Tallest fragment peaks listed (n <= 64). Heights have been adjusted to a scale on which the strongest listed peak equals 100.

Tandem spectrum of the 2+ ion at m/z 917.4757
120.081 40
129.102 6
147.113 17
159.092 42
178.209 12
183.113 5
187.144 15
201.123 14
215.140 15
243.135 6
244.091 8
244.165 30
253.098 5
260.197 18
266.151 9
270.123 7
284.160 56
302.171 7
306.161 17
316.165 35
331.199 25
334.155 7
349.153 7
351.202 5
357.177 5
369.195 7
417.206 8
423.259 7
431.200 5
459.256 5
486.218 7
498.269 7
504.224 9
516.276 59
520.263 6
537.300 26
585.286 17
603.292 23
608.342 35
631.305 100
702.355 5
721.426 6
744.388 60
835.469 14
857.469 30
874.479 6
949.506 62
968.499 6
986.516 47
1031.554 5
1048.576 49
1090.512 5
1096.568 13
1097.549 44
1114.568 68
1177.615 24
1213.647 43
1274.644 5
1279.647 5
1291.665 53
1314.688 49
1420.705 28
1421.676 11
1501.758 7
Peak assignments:
| m/z | ion |
|---|---|
| 147.113 | y1 |
| 244.165 | y2 |
| 331.199 | y3 |
| 459.256 | y4 |
| 516.276 | y5 |
| 631.305 | y6 |
| 744.388 | y7 |
| 857.469 | y8 |
| 986.516 | y9 |
| 1114.568 | y10 |
| 1213.647 | y11 |
| 1314.688 | y12 |
| 520.263 | b4 |
| 129.102 | y1-H2O |
| 498.269 | y5-H2O |
| 968.499 | y9-H2O |
| 1096.568 | y10-H2O |
| 1097.549 | y10-NH3 |
| 316.165 | b3-H2O |
| 603.292 | b5-H2O |
| 702.355 | b6-H2O |
| 183.113 | int TV-H2O |
| 201.123 | int TV |
| 215.140 | int EI-CO |
| 243.135 | int EI |
| 306.161 | int FW-CO |
| 334.155 | int FW |
| 357.177 | int VQE |
| 120.081 | imm F |
| 159.092 | imm W |
Top candidate: VSFWTVQEILN(deam)GQSPK
How sure: secure, 99%
Elemental formula: C84H128N20O26; Precursor error: +3.3 ppm; Explained intensity: 60%

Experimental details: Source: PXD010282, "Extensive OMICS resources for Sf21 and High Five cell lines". Species listed for the study: Spodoptera frugiperda and Trichoplusia ni. The sample: strain: High Five; material: cells; extract: tryptic peptides, high pH reversed-phase prefractionated; method: MaxQuant Andromeda peak list, HCD FTMS. Proteolysis was carried out with trypsin. Peaks come from MaxQuant's processed lists, in which most multiply charged fragments are given as 1+.